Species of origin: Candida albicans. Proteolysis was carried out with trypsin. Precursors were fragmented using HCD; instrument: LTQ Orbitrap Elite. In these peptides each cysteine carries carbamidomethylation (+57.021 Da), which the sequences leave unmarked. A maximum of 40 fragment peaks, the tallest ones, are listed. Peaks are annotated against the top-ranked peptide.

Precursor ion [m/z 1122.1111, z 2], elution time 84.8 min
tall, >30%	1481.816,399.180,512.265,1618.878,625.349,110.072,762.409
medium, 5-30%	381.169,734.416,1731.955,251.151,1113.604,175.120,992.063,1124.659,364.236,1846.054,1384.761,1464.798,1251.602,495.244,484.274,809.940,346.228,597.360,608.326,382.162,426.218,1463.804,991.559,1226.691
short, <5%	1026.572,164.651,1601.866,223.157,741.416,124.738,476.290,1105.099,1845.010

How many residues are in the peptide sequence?
20 residues.

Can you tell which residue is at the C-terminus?
Arginine, i.e. R.

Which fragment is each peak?
1481.816: y14
399.180: b3
512.265: b4
1618.878: y15
625.349: b5
110.072: H immonium
762.409: b6
381.169: b3-H2O
734.416: a6
1731.955: y16
251.151: internal-HL
1113.604: parent-NH3^2
175.120: y1
992.063: y18^2+i
364.236: internal-HLI
1384.761: y13
1464.798: y14-NH3
809.940: y15^2
608.326: b5-NH3
1463.804: y14-H2O
991.559: y18^2
1226.691: y11
1026.572: y9
223.157: internal-HL-CO
741.416: y14^2
476.290: y4

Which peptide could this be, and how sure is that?
- NFHLIHPSASINHSVLSTLR | firm

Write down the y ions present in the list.
y1, y4, y9, y11, y13, y14, y15, y16 and y18.

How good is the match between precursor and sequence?
Expected m/z 1122.1058; deviation +4.7 ppm.

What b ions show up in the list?
b3, b4, b5 and b6.